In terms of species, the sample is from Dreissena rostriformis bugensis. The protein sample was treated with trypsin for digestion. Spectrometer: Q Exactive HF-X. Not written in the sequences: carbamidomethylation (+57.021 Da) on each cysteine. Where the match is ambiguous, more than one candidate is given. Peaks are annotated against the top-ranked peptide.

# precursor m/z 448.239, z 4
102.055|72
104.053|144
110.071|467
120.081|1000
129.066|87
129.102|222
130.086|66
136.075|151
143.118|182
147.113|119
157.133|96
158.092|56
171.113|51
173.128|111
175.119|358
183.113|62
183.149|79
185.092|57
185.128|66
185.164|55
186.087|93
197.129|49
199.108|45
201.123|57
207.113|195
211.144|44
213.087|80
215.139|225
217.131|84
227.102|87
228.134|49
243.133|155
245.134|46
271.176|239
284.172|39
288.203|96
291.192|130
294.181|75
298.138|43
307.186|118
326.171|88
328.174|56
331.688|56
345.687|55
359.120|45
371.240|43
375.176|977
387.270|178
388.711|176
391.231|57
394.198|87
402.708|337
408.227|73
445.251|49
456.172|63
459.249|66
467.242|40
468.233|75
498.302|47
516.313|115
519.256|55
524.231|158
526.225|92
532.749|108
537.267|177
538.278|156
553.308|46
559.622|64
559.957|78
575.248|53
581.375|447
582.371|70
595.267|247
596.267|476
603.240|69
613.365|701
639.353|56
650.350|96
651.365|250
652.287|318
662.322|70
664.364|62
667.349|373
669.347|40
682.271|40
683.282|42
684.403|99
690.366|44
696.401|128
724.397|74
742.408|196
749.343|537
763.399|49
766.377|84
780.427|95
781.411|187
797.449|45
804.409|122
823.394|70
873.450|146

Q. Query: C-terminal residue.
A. R = arginine.

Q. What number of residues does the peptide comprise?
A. 15 residues long.

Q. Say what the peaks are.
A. [(613.365, "y5"), (110.071, "Imm-H"), (175.119, "y1"), (271.176, "y2-NH3"), (742.408, "y6"), (387.270, "y3"), (873.450, "y7"), (104.053, "Imm-M"), (307.186, "y5++"), (516.313, "y4"), (288.203, "y2"), (780.427, "b7"), (326.171, "internal PEV"), (559.957, "y14+++ isotope"), (724.397, "y6-H2O"), (102.055, "Imm-E"), (459.249, "b8++"), (559.622, "y14+++"), (328.174, "internal NGR"), (158.092, "y1-NH3"), (228.134, "b2"), (498.302, "y4-H2O")]

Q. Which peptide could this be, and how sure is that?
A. INGRPIEHMEPEVLR
P(correct): 0.99

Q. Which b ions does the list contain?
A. b2, b7 and b8.

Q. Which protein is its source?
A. Small ribosomal subunit protein uS9 (DPMN_006283, A0A9D4MRP1, Dreissena polymorpha), residues 34 to 48.

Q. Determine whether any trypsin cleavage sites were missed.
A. Missed cleavages: none.

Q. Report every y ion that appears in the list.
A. y1, y2, y3, y4, y5, y6, y7 and y14.